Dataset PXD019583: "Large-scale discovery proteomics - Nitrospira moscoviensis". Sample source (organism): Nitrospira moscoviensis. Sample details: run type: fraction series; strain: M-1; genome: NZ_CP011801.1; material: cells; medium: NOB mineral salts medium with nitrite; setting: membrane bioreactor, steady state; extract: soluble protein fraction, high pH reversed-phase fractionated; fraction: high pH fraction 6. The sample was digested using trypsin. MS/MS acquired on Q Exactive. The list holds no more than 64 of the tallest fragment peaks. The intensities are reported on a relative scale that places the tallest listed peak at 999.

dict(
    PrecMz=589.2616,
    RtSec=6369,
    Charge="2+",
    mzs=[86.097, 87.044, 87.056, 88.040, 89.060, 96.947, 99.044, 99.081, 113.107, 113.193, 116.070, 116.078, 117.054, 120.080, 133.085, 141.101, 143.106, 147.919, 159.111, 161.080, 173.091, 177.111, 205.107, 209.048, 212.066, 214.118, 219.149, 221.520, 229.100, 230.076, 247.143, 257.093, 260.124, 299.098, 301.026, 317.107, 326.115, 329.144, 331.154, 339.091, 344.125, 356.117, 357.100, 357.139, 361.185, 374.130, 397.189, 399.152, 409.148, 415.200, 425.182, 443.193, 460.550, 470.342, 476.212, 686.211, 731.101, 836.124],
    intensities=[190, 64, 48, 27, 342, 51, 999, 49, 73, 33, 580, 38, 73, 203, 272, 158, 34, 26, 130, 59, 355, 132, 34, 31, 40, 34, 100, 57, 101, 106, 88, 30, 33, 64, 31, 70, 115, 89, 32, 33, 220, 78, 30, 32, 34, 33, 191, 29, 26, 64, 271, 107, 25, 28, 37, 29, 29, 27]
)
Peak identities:
  116.070 y1
  173.091 y2
  260.124 y3
  257.093 b2
  344.125 b3
  443.193 b4
  357.139 y4-H2O
  326.115 b3-H2O
  425.182 b4-H2O
  229.100 a2
  415.200 a4
  299.098 int NDS-H2O
  317.107 int NDS
  329.144 int VND
  361.185 int FVN
  374.130 int NDSG
  476.212 int FVND
  86.097 Imm-L/I
  87.056 Imm-N
  88.040 Imm-D
  120.080 Imm-F
Rank 1: C[Pyro-carbamidomethyl]LSVFVNDSGP - 0.75
Precursor neutral mass: 1176.509 Da